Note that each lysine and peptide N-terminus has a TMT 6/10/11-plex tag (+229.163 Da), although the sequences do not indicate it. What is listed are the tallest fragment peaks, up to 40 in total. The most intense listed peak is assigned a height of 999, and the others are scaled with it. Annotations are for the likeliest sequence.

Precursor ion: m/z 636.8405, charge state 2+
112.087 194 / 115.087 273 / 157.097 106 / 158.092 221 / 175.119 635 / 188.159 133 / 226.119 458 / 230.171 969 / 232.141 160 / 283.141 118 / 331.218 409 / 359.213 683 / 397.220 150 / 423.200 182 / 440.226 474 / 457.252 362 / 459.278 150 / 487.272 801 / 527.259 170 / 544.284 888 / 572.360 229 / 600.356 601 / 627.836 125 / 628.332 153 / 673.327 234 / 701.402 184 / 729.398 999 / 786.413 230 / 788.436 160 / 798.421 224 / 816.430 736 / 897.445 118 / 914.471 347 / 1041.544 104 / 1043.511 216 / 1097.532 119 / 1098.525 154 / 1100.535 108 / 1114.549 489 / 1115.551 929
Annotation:
y1 +R: 175.12
y2 +G: 232.14
y4 +PQ: 457.25
y5 +S: 544.28
y6 +E: 673.33
y7 +L: 786.41
y8 +Q: 914.47
b1 +E: 359.21
b2 +Q: 487.27
b3 +L: 600.36
b4 +E: 729.40
b5 +S: 816.43
b7 +PQ: 1041.54
y1-NH3: 158.09
y4-NH3: 440.23
y5-NH3: 527.26
y8-NH3: 897.45
b5-H2O: 798.42
a1: 331.22
a2: 459.28
a3: 572.36
a4: 701.40
a5: 788.44
precursor-H2O^2+: 627.84
precursor-NH3^2+: 628.33
int. PQ: 226.12
int. PQG: 283.14
immonium R-NH3: 112.09
intact tag: 230.17
Suggested sequence: EQLESPQGR
Match probability: 0.99
Backbone bonds with an ion: 7 of 8 | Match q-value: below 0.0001 | Taxon: Homo sapiens | Stretches of unproven order: P6-Q7

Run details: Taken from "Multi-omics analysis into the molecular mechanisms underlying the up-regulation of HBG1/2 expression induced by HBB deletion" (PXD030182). Taxon: Homo sapiens. Sample conditions: strain: HUDEP2; material: cells; mixed conditions: wild type and HBB knockout. The peptides result from digestion with trypsin. Tandem mass spectra were obtained on LTQ Orbitrap by means of HCD fragmentation.